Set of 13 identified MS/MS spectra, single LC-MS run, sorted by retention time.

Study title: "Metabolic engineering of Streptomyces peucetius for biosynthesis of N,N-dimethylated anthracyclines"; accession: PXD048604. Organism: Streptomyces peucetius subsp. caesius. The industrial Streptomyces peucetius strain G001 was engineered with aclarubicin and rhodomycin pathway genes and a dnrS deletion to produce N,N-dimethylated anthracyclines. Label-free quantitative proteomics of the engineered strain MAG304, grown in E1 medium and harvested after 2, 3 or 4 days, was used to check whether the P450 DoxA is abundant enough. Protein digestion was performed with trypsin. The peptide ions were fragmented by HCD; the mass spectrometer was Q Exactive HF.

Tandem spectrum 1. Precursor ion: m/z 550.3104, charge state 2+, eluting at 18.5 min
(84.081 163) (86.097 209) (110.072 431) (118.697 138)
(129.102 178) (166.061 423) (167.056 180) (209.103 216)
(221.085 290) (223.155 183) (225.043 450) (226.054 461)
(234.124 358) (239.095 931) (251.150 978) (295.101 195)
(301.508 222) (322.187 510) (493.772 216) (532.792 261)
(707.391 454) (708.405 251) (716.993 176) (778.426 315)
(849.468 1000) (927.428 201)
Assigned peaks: [(849.47, "y8"), (251.15, "b2"), (322.19, "b3"), (707.39, "y6"), (110.07, "Imm-H"), (778.43, "y7"), (209.10, "int HA"), (493.77, "y9++"), (86.10, "Imm-L/I"), (223.16, "a2")]
Rank 1: LHAAPLGHQR (0.90)

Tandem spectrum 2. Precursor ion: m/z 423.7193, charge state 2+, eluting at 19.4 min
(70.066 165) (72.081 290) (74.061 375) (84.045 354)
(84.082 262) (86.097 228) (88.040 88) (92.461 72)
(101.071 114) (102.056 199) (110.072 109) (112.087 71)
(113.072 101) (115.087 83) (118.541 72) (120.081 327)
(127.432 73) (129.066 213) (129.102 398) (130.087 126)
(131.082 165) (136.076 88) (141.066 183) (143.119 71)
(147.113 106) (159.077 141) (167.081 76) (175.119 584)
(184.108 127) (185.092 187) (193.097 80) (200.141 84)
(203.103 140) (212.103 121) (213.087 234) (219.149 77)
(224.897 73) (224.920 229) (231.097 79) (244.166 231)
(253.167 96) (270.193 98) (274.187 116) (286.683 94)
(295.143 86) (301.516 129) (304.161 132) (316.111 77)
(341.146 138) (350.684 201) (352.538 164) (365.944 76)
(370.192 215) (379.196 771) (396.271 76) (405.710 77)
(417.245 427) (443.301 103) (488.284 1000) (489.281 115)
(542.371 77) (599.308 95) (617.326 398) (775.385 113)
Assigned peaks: [(488.28, "y4"), (379.20, "y7-H2O++"), (175.12, "y1"), (417.25, "y3"), (617.33, "y5"), (74.06, "Imm-T"), (84.05, "Imm-E-H2O"), (86.10, "Imm-L/I"), (129.07, "b2"), (350.68, "y6-H2O++"), (102.06, "Imm-E"), (341.15, "b4-H2O"), (304.16, "y2"), (212.10, "b3-H2O"), (101.07, "a2"), (112.09, "Imm-R-NH3")]
Rank 1: AGTEALER (0.99)

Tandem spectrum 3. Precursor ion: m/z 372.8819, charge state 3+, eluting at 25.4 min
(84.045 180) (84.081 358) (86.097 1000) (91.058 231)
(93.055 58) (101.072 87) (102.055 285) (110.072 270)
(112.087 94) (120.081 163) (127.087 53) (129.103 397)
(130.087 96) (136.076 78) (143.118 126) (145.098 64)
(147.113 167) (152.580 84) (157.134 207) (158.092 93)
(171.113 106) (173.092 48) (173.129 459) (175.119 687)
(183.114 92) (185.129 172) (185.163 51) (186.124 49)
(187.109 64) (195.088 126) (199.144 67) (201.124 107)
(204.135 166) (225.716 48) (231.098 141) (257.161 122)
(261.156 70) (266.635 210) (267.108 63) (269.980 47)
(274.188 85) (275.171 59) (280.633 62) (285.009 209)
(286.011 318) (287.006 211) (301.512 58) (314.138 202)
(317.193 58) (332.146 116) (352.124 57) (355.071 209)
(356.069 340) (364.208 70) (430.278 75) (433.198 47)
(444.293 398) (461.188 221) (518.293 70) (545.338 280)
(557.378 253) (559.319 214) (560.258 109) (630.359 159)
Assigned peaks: [(86.10, "Imm-L/I"), (175.12, "y1"), (444.29, "y4"), (102.06, "Imm-E"), (110.07, "Imm-H"), (557.38, "y5"), (461.19, "b4"), (314.14, "b3-H2O"), (84.05, "Imm-E-H2O"), (231.10, "b4++"), (195.09, "b2"), (257.16, "y2-NH3"), (332.15, "b3"), (560.26, "b5"), (112.09, "Imm-R-NH3"), (158.09, "y1-NH3"), (274.19, "y2"), (280.63, "b5++"), (433.20, "a4")]
Rank 1: HGHEVLAVVR (0.99)
Probably mixed in: LAEIAAR/2 at m/z 372.22, with b2 185.13, y3 317.19, y4 430.28, y5 559.32, y6 630.36

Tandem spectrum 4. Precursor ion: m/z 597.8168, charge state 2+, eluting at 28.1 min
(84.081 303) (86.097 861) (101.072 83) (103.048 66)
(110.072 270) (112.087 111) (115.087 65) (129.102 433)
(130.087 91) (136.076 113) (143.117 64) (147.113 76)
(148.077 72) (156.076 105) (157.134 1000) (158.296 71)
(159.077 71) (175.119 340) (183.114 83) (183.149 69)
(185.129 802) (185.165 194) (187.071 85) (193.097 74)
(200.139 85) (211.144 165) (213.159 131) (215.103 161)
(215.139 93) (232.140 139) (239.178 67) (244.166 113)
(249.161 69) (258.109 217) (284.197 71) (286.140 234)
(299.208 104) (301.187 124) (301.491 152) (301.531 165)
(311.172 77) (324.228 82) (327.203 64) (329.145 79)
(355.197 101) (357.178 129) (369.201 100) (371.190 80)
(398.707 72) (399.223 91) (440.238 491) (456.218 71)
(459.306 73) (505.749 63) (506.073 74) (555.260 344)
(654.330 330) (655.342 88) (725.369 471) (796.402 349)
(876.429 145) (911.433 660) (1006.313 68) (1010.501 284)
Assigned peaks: [(157.13, "a2"), (86.10, "Imm-L/I"), (185.13, "b2"), (911.43, "y9"), (440.24, "y4"), (725.37, "y7"), (796.40, "y8"), (555.26, "y5"), (175.12, "y1"), (654.33, "y6"), (1010.50, "y10"), (110.07, "Imm-H"), (286.14, "int VDA"), (258.11, "int DAA"), (185.17, "int LV-CO"), (215.10, "int VD"), (232.14, "y2"), (213.16, "int LV"), (357.18, "int VDAA"), (112.09, "Imm-R-NH3"), (369.20, "y3"), (399.22, "b4"), (187.07, "int DA"), (398.71, "y8++"), (284.20, "b3"), (456.22, "y9++"), (159.08, "int DA-CO"), (505.75, "y10++")]
Rank 1: ALVDAAVDAHGR (0.99)

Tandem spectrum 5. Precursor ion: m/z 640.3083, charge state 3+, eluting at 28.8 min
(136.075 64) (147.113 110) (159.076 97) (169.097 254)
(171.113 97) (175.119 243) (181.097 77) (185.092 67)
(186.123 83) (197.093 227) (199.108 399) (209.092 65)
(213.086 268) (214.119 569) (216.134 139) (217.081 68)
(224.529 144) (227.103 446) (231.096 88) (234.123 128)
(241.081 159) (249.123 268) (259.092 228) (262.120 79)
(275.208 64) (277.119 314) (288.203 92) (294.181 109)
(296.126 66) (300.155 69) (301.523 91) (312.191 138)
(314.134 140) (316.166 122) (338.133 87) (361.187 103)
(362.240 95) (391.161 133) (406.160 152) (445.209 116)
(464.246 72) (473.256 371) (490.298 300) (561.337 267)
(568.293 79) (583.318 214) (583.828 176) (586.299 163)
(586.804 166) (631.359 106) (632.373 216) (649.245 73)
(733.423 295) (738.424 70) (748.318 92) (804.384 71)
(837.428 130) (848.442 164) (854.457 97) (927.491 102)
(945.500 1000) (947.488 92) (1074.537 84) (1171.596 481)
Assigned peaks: [(945.50, "y10"), (214.12, "b2"), (1171.60, "y12"), (227.10, "int EP"), (199.11, "int EP-CO"), (473.26, "y10++"), (277.12, "int FE"), (490.30, "y5"), (733.42, "y8"), (213.09, "int PD"), (249.12, "int FE-CO"), (561.34, "y6"), (259.09, "int EE"), (197.09, "b2-NH3"), (632.37, "y7"), (586.80, "y12++ isotope"), (848.44, "y9"), (586.30, "y12++"), (241.08, "int EE-H2O"), (406.16, "int FEE"), (314.13, "int PDT"), (216.13, "int SK"), (391.16, "int NFE"), (234.12, "int NF-CO"), (147.11, "y1"), (361.19, "b3"), (927.49, "y10-H2O"), (159.08, "int AS"), (362.24, "y3"), (748.32, "b6"), (231.10, "int EE-CO"), (1074.54, "y11"), (186.12, "a2"), (262.12, "int NF"), (464.25, "y10-H2O++"), (217.08, "int DT"), (185.09, "int PD-CO"), (296.13, "int PDT-H2O"), (209.09, "int EP-H2O"), (275.21, "y2")]
Rank 1: VNFEEEPEPDTAAGASKK (0.99)

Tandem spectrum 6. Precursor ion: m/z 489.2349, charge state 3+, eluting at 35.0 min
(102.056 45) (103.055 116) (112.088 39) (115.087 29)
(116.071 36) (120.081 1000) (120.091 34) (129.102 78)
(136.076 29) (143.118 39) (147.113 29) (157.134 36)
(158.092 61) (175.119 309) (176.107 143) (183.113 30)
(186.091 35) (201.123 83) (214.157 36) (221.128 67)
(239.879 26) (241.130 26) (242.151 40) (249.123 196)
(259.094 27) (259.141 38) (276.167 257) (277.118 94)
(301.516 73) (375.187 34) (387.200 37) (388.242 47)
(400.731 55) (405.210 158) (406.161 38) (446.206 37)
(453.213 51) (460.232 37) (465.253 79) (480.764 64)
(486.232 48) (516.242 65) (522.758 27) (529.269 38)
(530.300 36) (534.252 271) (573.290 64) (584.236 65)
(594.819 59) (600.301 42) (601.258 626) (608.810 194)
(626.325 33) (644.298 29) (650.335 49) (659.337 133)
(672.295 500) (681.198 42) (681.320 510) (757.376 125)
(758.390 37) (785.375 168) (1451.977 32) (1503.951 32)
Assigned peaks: [(120.08, "Imm-F"), (601.26, "b5"), (681.32, "y5"), (672.30, "b6"), (175.12, "y1"), (534.25, "y4"), (276.17, "y2"), (249.12, "int FE-CO"), (785.38, "b7"), (405.21, "y3"), (277.12, "int FE"), (584.24, "b5-NH3"), (516.24, "y4-H2O"), (158.09, "y1-NH3"), (486.23, "b4"), (102.06, "Imm-E"), (112.09, "Imm-R-NH3"), (406.16, "int FEE"), (259.14, "y2-NH3"), (387.20, "a3"), (644.30, "a6"), (259.09, "int EE")]
Rank 1: REEADALFEETR (0.99)

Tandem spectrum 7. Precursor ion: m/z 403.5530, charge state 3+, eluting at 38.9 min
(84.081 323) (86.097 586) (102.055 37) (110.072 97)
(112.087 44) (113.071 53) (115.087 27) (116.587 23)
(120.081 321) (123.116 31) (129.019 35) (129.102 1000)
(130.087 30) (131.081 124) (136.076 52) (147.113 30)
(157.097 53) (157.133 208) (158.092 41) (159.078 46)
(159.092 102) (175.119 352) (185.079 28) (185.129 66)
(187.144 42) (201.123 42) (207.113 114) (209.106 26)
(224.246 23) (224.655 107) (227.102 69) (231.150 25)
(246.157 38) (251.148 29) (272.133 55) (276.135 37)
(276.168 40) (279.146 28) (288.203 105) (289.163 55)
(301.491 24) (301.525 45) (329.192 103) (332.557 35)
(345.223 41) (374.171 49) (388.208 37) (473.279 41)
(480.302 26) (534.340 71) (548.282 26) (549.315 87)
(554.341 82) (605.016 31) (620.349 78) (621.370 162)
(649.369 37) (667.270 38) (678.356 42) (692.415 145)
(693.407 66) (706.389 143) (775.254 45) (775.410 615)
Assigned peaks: [(775.41, "y6"), (86.10, "Imm-L/I"), (175.12, "y1"), (84.08, "Imm-K-NH3"), (120.08, "Imm-F"), (131.08, "a2"), (549.32, "y4"), (272.13, "y2-NH3"), (289.16, "y2"), (374.17, "int PEF"), (159.08, "b2"), (112.09, "Imm-R-NH3"), (678.36, "y5"), (158.09, "y1-NH3"), (388.21, "y6++"), (102.06, "Imm-E")]
Rank 1: ASFKPEFLNR (0.99)

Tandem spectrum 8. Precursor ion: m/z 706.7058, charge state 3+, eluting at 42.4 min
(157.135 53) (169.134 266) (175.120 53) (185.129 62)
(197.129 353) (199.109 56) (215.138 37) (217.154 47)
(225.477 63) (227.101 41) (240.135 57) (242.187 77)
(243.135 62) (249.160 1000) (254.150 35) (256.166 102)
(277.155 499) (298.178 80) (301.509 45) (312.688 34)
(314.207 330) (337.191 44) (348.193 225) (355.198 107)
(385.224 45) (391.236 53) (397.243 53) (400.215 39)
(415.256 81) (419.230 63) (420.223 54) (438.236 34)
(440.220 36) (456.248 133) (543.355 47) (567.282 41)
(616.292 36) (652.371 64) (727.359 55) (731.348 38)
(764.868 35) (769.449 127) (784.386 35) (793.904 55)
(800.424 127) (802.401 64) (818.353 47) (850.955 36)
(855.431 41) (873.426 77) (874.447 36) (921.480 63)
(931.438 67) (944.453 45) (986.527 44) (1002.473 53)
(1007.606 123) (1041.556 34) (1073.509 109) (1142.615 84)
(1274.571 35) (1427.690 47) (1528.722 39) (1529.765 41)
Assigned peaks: [(249.16, "a2"), (277.16, "b2"), (197.13, "int PV"), (314.21, "y3"), (169.13, "int PV-CO"), (348.19, "b3"), (456.25, "int PEKT"), (769.45, "y7"), (355.20, "int PEK"), (256.17, "int LAA"), (415.26, "y4"), (298.18, "int TPV"), (652.37, "int PEKTPV"), (419.23, "b4"), (921.48, "y18++"), (185.13, "int LA"), (199.11, "int TP"), (793.90, "y15++"), (391.24, "a4"), (397.24, "y4-H2O"), (157.14, "int LA-CO"), (217.15, "y2"), (543.36, "y5"), (385.22, "y7++"), (227.10, "int EP")]
Rank 1: YLAALSDSEKAAEPEKTPVV (0.90)

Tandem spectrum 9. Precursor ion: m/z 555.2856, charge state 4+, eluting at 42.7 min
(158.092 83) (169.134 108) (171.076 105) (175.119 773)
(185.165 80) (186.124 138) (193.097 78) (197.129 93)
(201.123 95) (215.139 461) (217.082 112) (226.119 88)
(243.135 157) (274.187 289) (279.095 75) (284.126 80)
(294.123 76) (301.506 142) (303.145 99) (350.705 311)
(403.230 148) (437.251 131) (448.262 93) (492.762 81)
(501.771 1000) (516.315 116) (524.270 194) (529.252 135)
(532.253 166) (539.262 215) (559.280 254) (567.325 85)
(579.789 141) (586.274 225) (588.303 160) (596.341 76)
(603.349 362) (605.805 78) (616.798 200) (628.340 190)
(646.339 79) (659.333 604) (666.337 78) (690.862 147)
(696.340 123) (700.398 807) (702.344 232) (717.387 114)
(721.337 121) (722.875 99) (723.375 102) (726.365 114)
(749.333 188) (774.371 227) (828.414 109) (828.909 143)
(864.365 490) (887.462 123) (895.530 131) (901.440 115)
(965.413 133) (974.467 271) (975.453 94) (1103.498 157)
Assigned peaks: [(501.77, "y9++"), (175.12, "y1"), (659.33, "y17+++"), (215.14, "a2"), (559.28, "y10++"), (702.34, "y18+++"), (774.37, "b6"), (616.80, "y11++"), (628.34, "y6-H2O"), (532.25, "int YRPD"), (243.14, "b2"), (403.23, "y3"), (828.91, "y15++"), (437.25, "y8++"), (887.46, "b7"), (717.39, "y7"), (723.38, "y13++ isotope"), (722.88, "y13++"), (158.09, "y1-NH3"), (492.76, "y9-H2O++"), (646.34, "y6"), (666.34, "y12++")]
Rank 1: LEYRPDLVDDERAAATLDR (0.99)

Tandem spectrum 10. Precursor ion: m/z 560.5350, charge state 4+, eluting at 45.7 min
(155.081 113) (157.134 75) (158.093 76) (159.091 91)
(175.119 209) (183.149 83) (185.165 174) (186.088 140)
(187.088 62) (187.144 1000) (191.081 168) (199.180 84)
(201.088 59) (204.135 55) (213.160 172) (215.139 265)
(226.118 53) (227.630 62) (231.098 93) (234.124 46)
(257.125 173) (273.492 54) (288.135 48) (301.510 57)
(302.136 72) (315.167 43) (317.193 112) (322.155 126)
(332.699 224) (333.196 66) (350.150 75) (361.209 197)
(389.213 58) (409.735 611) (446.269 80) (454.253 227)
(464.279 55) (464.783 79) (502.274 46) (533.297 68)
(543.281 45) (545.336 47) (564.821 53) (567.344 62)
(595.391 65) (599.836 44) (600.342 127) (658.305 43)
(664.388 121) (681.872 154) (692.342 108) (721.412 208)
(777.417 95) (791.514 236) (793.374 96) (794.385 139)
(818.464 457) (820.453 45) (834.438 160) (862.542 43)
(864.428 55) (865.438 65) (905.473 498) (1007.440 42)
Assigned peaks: [(409.74, "y8++"), (818.46, "y8"), (454.25, "y4"), (332.70, "y6++"), (175.12, "y1"), (721.41, "y7"), (361.21, "y7++"), (322.16, "a2"), (664.39, "y6"), (317.19, "y3"), (159.09, "Imm-W"), (158.09, "y1-NH3"), (350.15, "b2"), (302.14, "int TEA"), (227.63, "y4++"), (273.49, "y8+++"), (288.14, "b4-H2O++"), (502.27, "int PGPLH"), (315.17, "int KGE"), (1007.44, "b8")]
Rank 1: YWDKGELDTEAIPGPLHAAR (0.90)

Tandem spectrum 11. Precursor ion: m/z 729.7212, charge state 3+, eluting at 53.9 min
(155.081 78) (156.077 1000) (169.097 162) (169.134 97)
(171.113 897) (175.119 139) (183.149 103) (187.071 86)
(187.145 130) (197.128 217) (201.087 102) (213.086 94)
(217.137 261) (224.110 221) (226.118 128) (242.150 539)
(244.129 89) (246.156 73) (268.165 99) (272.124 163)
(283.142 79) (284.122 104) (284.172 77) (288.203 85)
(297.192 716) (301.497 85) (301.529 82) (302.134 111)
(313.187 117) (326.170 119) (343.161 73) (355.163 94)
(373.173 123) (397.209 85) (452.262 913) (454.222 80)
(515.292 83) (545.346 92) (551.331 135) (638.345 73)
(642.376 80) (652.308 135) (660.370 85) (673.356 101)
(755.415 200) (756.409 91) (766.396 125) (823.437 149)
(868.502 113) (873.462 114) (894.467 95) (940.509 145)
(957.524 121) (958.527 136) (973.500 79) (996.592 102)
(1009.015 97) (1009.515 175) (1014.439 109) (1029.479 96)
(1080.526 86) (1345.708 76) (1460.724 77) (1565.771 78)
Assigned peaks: [(156.08, "y1"), (452.26, "y4"), (171.11, "b2"), (297.19, "int PAK"), (242.15, "b3"), (197.13, "int VP"), (755.42, "y7"), (1009.52, "y19++ isotope"), (272.12, "int AAE"), (169.10, "int PA"), (551.33, "y5"), (766.40, "y14++"), (373.17, "int AAET"), (313.19, "b4"), (873.46, "y16++"), (868.50, "y8"), (302.13, "int AET"), (284.12, "int AET-H2O"), (996.59, "y9"), (201.09, "int AE"), (673.36, "y12++"), (268.17, "int VPA"), (1009.02, "y19++"), (169.13, "int VP-CO"), (244.13, "int DK"), (187.07, "int AD"), (973.50, "y18++"), (284.17, "y2"), (1460.72, "y13"), (1345.71, "y12"), (638.35, "b7-H2O")]
Rank 1: AVAAETLADAYDKLGFVPAKH (0.99)

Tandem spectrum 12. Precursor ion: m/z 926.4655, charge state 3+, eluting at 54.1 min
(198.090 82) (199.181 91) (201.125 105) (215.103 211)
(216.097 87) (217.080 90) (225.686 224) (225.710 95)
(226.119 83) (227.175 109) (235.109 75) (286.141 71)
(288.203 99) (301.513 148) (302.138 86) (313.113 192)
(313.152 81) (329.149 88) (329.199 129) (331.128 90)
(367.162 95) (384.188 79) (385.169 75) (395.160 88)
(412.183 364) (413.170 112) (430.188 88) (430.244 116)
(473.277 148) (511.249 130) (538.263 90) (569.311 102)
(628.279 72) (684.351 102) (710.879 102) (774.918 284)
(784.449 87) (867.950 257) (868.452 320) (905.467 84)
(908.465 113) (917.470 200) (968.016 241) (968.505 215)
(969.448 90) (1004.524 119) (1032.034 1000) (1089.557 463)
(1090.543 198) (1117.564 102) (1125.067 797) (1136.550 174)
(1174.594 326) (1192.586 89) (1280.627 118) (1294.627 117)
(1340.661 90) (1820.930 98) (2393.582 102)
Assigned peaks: [(1032.03, "y21++"), (1125.07, "y23++"), (1089.56, "y22++"), (412.18, "b4-H2O"), (1174.59, "b24++"), (868.45, "y17++ isotope"), (774.92, "y15++"), (867.95, "y17++"), (968.02, "y19++"), (215.10, "b2"), (917.47, "y18++"), (511.25, "b5-H2O"), (430.24, "y4"), (908.47, "y18-H2O++"), (413.17, "b4-NH3"), (201.13, "int TV"), (710.88, "y13++"), (569.31, "y5-NH3"), (430.19, "b4"), (329.15, "b3"), (216.10, "int NT"), (235.11, "int AY"), (286.14, "int VAD")]
Rank 1: VDNTVADGATVGEGASVGPFAYLRPGTR (0.90)

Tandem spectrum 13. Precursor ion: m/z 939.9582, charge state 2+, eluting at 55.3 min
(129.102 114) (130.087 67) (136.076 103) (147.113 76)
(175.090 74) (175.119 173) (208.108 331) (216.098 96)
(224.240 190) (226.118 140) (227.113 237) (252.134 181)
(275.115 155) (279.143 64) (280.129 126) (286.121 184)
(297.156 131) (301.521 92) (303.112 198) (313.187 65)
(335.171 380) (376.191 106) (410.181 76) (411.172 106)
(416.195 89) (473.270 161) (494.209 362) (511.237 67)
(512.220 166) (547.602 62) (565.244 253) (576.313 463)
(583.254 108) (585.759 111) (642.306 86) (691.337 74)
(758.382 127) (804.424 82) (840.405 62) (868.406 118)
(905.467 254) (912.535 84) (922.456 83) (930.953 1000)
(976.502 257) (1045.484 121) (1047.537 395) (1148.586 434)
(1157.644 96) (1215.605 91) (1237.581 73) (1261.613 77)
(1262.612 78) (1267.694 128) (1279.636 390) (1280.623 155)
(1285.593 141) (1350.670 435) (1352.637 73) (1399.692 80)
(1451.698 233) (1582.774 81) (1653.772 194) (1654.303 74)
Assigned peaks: [(930.95, "precursor-H2O++"), (576.31, "y6"), (1350.67, "y14"), (1148.59, "y12"), (1047.54, "y11"), (1279.64, "y13"), (208.11, "b2-H2O"), (976.50, "y10"), (905.47, "y9"), (1451.70, "y15"), (1653.77, "y17"), (175.12, "y1"), (512.22, "b5-NH3"), (1285.59, "b13-H2O"), (226.12, "b2"), (297.16, "b3"), (280.13, "b3-NH3"), (583.25, "b6-NH3"), (376.19, "y4"), (411.17, "b4-NH3"), (804.42, "y8"), (1582.77, "y16"), (1262.61, "y13-NH3"), (1261.61, "y13-H2O"), (410.18, "b4-H2O"), (691.34, "y7"), (511.24, "b5-H2O"), (279.14, "b3-H2O")]
Rank 1: QPAMTAMTAATLDSLSGGR (0.99)